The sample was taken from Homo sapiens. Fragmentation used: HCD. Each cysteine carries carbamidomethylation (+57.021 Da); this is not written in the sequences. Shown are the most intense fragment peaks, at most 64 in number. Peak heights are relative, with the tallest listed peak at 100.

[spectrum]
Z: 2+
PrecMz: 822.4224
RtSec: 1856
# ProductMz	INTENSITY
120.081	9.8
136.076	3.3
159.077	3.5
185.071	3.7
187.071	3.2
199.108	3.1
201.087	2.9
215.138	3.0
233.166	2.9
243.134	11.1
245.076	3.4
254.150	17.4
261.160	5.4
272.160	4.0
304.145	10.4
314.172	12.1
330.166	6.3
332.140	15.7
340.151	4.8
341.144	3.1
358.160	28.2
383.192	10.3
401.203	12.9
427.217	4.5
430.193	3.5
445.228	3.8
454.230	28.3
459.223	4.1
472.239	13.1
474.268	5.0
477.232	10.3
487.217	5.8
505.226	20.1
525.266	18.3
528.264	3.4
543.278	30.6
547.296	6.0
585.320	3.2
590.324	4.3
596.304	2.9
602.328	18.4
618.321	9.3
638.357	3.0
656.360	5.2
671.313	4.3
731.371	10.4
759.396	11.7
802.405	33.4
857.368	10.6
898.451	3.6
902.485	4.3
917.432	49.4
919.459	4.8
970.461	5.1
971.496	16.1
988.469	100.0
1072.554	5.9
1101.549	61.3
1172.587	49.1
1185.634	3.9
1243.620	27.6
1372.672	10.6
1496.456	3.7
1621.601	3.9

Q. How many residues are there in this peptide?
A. It contains 16 residues.

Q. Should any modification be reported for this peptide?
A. No reportable modification.

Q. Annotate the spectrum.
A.
159.077: b2+
187.071: internal-AD
201.087: internal-EA
243.134: y2-H2O+
254.150: b3-H2O+
272.160: b3+
314.172: internal-LEA
330.166: internal-SLE
383.192: b4-H2O+
401.203: b4+
454.230: b5-H2O+
459.223: y8++
472.239: b5+
474.268: y4+
525.266: b6-H2O+
543.278: b6+
602.328: y5+
638.357: b7-H2O+
656.360: b7+
731.371: y6+
802.405: y7+
917.432: y8+
970.461: y9-H2O+
988.469: y9+
1101.549: y10+
1172.587: y11+
1243.620: y12+
1372.672: y13+

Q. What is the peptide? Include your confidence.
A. ASLEAAIADAEQRGEL, probability 90%

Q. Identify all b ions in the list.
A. b2, b3, b4, b5, b6 and b7.

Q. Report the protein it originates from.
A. Keratin, type II cytoskeletal 8 (KRT8, P05787), residues 329 to 344.

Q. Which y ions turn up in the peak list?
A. y4, y5, y6, y7, y8, y9, y10, y11, y12 and y13.